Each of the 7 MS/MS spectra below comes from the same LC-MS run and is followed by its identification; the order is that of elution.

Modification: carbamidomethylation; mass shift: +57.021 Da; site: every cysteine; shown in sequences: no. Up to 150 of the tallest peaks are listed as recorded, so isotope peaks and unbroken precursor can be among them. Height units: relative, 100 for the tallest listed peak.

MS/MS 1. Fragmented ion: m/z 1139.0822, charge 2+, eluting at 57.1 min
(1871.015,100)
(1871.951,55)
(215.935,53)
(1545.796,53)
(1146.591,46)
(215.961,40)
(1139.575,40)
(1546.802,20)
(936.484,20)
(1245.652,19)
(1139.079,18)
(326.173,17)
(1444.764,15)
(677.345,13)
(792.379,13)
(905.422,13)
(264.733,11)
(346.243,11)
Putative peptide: DYKPEVTAQVIQLDSEDKAK (fairly high)
Error: -1.7 ppm | Source protein: Foldase protein PrsA (prsA, Q8CVC6)
What each peak is:
  346.243 y3
  677.345 y6
  792.379 y7
  1139.079 p^2+
  1139.575 p^2+ 13C
  1146.591 y10
  1245.652 y11
  1444.764 y13
  1545.796 y14
  1546.802 y14 13C

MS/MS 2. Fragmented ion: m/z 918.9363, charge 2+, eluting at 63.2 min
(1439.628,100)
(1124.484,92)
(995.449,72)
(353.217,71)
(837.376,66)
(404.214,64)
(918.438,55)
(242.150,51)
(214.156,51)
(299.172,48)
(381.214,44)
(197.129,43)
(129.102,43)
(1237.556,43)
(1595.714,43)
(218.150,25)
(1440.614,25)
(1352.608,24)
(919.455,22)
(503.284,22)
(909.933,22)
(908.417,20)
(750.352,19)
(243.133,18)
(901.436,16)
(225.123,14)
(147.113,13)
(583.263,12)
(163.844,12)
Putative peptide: QLGVSDIESASCSVGEAK (high)
Error: +0.5 ppm | Source protein: PTS sugar transporter subunit IIB (rmpB, Q93DB0)
What each peak is:
  129.102 y1-H2O
  147.113 y1
  214.156 a2
  218.150 y2
  225.123 b2-NH3
  242.150 b2
  243.133 IE internal
  299.172 b3
  381.214 b4-NH3
  404.214 y4
  503.284 y5
  583.263 b6-NH3
  750.352 y7
  837.376 y8
  908.417 y9
  909.933 p-H2O^2+
  995.449 y10
  1124.484 y11
  1237.556 y12
  1352.608 y13
  1439.628 y14
  1595.714 y16

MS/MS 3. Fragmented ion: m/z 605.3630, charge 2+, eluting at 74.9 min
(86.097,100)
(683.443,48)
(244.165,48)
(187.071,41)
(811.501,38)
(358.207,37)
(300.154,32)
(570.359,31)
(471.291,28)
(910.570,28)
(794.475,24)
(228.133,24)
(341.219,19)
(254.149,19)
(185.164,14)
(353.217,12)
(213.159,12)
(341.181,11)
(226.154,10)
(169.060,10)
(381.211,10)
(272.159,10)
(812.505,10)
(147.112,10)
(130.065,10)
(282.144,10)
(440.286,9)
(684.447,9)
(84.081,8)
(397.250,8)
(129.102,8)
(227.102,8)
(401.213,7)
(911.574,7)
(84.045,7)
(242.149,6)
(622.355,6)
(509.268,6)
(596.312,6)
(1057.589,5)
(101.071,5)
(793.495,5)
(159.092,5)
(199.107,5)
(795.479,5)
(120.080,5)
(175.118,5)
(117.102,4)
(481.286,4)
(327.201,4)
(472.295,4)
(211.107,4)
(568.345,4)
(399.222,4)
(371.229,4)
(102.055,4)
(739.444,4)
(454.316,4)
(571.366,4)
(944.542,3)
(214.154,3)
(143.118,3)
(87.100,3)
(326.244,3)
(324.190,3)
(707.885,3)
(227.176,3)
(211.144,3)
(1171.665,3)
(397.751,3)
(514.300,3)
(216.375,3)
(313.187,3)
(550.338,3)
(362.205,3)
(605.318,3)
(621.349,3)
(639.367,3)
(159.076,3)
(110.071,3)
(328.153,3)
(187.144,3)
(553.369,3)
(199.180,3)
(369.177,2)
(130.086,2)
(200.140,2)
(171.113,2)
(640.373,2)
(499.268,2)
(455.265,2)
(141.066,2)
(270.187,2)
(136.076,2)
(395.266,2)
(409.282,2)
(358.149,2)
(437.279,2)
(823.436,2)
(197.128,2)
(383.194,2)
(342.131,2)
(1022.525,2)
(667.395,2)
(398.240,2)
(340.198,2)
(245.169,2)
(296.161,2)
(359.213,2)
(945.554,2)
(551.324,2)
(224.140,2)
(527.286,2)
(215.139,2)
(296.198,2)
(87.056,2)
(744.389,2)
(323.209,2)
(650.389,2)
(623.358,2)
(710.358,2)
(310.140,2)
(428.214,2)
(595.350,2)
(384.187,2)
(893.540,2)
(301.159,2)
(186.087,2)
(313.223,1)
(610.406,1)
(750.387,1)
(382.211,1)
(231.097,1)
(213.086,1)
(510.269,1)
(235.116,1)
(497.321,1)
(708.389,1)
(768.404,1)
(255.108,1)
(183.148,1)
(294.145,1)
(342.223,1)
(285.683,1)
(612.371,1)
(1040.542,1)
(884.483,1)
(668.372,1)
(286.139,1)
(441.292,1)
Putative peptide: EGIVQLVINPK (high)
Error: -1.2 ppm | Source protein: Aspartate--tRNA ligase 2 (aspS2, Q8DRV9)
What each peak is:
  84.045 immonium E-H2O
  84.081 immonium K-NH3
  86.097 immonium L/I
  87.056 immonium N
  87.100 immonium L/I 13C
  101.071 immonium Q
  102.055 a1
  129.102 y1-H2O
  130.086 y1-NH3
  143.118 GI-CO internal
  147.112 y1
  159.076 a2
  169.060 b2-H2O
  171.113 GI internal
  185.164 IV-CO internal
  187.071 b2
  200.140 VQ-CO internal
  213.159 IV internal
  214.154 QL-CO internal
  226.154 y2-H2O
  228.133 VQ internal
  242.149 QL internal
  244.165 y2
  245.169 y2 13C
  272.159 a3
  282.144 b3-H2O
  285.683 y5^2+
  300.154 b3
  301.159 b3 13C
  326.244 LVI internal
  327.201 VIN internal
  340.198 y3-H2O
  341.181 y3-NH3
  341.219 IVQ internal
  342.223 IVQ internal 13C
  358.207 y3
  359.213 y3 13C
  371.229 a4
  381.211 b4-H2O
  382.211 b4-H2O 13C
  398.240 GIVQ internal
  399.222 b4
  440.286 VQLV internal
  441.292 VQLV internal 13C
  471.291 y4
  472.295 y4 13C
  509.268 b5-H2O
  510.269 b5-H2O 13C
  570.359 y5
  571.366 y5 13C
  622.355 b6-H2O
  623.358 b6-H2O 13C
  683.443 y6
  684.447 y6 13C
  794.475 y7-NH3
  795.479 y7-NH3 13C
  811.501 y7
  812.505 y7 13C
  893.540 y8-NH3
  910.570 y8
  911.574 y8 13C

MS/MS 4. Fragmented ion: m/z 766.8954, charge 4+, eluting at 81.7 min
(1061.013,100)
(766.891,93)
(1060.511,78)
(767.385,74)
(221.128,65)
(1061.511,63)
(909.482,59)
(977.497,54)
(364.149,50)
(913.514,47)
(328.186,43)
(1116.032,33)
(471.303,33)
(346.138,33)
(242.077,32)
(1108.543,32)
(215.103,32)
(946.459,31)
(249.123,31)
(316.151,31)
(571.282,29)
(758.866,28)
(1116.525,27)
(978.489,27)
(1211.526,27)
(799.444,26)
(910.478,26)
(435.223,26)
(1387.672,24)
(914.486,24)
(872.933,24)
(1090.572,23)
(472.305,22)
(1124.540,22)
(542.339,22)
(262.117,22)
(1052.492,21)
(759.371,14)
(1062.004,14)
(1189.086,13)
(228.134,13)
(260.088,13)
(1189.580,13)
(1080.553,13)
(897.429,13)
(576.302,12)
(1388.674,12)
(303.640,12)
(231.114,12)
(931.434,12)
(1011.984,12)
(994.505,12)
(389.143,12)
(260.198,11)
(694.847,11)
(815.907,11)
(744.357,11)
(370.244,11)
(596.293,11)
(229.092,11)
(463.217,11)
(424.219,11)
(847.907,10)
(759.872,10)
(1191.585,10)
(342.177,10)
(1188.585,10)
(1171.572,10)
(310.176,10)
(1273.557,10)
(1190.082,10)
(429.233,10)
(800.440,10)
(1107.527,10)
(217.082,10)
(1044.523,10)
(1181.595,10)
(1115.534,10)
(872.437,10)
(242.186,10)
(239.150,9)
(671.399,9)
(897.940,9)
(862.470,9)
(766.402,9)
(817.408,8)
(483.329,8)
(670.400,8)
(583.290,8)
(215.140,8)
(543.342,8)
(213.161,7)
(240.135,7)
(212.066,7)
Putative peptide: FTDVLIKQPNDVTEHFRDPQIFNYK (high)
Error: +2.3 ppm | Source protein: Sucrose-6-phosphate hydrolase (scrB, P13522)
What each peak is:
  221.128 a2
  231.114 b2-H2O
  249.123 b2
  310.176 y2
  316.151 TDV internal
  328.186 DVL internal
  346.138 b3-H2O
  364.149 b3
  370.244 IKQ internal
  424.219 y3
  429.233 TDVL internal
  435.223 a4
  463.217 b4
  483.329 LIKQ internal
  571.282 y4
  576.302 b5
  766.891 p^4+
  847.907 y13^2+
  909.482 y7
  910.478 y7 13C
  946.459 y15-NH3^2+
  1011.984 y16^2+
  1060.511 y17^2+
  1061.013 y17^2+ 13C
  1061.511 y17^2+ 13C2
  1062.004 y17^2+ 13C3
  1115.534 y18-H2O^2+
  1116.032 y18-NH3^2+
  1116.525 y18-NH3^2+ 13C
  1124.540 y18^2+
  1188.585 y19^2+
  1189.086 y19^2+ 13C
  1189.580 y19^2+ 13C2
  1190.082 y19^2+ 13C3
Probably co-isolated: IITHPNFNGNTLDNDIM(ox)LIK (3+), giving y2 260.198, y7 862.470, y8 977.497, b9 994.505, y9 1090.572

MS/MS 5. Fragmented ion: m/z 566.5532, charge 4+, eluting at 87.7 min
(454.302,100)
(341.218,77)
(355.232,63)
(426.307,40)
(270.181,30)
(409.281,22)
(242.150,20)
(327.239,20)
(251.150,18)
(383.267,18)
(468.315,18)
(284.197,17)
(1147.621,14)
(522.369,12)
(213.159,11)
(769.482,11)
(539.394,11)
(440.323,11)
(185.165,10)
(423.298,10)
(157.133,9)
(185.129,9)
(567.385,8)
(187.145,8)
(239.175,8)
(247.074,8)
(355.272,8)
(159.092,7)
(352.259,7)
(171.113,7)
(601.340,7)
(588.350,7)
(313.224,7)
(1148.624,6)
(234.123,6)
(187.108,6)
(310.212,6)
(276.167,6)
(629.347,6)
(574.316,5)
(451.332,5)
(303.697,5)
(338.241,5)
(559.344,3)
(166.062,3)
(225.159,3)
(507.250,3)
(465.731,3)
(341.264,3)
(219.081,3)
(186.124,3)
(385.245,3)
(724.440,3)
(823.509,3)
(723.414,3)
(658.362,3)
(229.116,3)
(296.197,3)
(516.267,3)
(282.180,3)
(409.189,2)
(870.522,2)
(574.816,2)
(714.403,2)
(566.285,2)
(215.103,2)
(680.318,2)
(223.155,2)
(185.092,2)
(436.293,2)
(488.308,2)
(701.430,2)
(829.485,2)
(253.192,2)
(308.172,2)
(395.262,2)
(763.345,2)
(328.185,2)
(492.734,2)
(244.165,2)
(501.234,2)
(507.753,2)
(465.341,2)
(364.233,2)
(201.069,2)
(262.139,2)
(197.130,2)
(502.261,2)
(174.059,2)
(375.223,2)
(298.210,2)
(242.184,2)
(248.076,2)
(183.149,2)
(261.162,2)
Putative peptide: MDVIDMIGKIPAQHIVSNGPK (fairly high)
Error: -1.2 ppm | Source protein: Glucan 1,6-alpha-glucosidase (dexB, Q99040)
What each peak is:
  219.081 a2
  244.165 y2
  247.074 b2
  248.076 b2 13C
  502.261 y5
  574.316 y11^2+
  574.816 y11^2+ 13C
  723.414 y14^2+
  1147.621 y11
  1148.624 y11 13C
Probably co-isolated: KLAQFLQTPIAIIDK (3+), giving b2 242.184, y2 262.139, b3 313.224, y3 375.223, y4 488.308, y5 559.344, b5 588.350, b6 701.430, y7 769.482

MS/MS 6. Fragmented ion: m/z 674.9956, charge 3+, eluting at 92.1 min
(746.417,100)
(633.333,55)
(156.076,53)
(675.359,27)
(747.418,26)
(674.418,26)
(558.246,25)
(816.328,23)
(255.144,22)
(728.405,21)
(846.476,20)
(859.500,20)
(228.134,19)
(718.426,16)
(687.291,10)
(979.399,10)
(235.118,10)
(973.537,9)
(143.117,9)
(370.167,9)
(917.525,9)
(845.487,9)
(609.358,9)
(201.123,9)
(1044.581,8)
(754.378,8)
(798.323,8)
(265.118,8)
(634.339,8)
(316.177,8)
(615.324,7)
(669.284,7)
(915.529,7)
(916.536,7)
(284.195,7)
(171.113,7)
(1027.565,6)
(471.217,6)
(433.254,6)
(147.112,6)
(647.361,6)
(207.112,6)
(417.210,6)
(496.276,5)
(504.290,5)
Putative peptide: HPVVAEIINAYEESTDVH (high)
Error: -2.2 ppm | Source protein: PhoH-like protein (IGS65_000655, A0AAX1K2P1)
What each peak is:
  143.117 VA-CO internal
  156.076 y1
  171.113 VA internal
  228.134 IN internal
  235.118 b2
  255.144 y2
  316.177 b3-H2O
  370.167 y3
  433.254 b4
  471.217 y4
  496.276 PVVAE internal
  504.290 b5
  558.246 y5
  609.358 PVVAEI internal
  615.324 b6-H2O
  633.333 b6
  634.339 b6 13C
  669.284 y6-H2O
  687.291 y6
  718.426 a7
  728.405 b7-H2O
  746.417 b7
  747.418 b7 13C
  798.323 y7-H2O
  816.328 y7
  859.500 b8
  973.537 b9
  979.399 y8
  1044.581 b10

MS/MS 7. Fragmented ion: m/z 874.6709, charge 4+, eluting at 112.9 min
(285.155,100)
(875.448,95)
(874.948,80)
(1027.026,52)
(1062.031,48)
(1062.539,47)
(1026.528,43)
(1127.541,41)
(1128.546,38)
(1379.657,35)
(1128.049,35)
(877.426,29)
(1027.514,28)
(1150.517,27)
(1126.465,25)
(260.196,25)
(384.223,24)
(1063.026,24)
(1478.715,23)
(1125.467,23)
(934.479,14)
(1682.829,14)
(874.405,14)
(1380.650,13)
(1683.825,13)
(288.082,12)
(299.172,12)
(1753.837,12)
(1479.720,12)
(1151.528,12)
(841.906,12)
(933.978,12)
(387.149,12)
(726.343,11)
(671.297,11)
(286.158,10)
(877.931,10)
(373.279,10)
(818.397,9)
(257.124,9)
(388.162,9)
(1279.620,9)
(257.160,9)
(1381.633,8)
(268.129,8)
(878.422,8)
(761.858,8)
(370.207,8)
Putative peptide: NAVVDGDVDNGSVMAGQIAGFVTKEETCEEILK (fairly high)
Error: -0.0 ppm | Source protein: Probable nitronate monooxygenase (fabK, A0AAX1K2D7)
What each peak is:
  257.124 AGQ internal
  257.160 a3
  260.196 y2
  268.129 b3-NH3
  285.155 b3
  286.158 b3 13C
  288.082 DGD internal
  299.172 GQI internal
  370.207 AGQI internal
  373.279 y3
  384.223 b4
  387.149 VDGD internal
  388.162 MAGQ internal
  671.297 b7
  841.906 y14^2+
  877.426 y15^2+
  877.931 y15^2+ 13C
  933.978 y16^2+
  934.479 y16^2+ 13C
  1026.528 y18^2+
  1027.026 y18^2+ 13C
  1062.031 y19^2+
  1062.539 y19^2+ 13C
  1125.467 b12-H2O
  1126.465 b12-NH3
  1127.541 y20^2+
  1128.049 y20^2+ 13C
  1128.546 y20^2+ 13C2
  1150.517 y9
  1151.528 y9 13C
  1379.657 y11
  1380.650 y11 13C
  1478.715 y12
  1479.720 y12 13C
  1682.829 y14
  1683.825 y14 13C
  1753.837 y15

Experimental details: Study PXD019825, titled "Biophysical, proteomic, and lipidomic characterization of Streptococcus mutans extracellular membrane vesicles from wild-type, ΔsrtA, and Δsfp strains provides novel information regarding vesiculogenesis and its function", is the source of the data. Sample organism: Streptococcus mutans serotype C. Enzymatic digestion was performed using trypsin. The instrument was Q Exactive HF.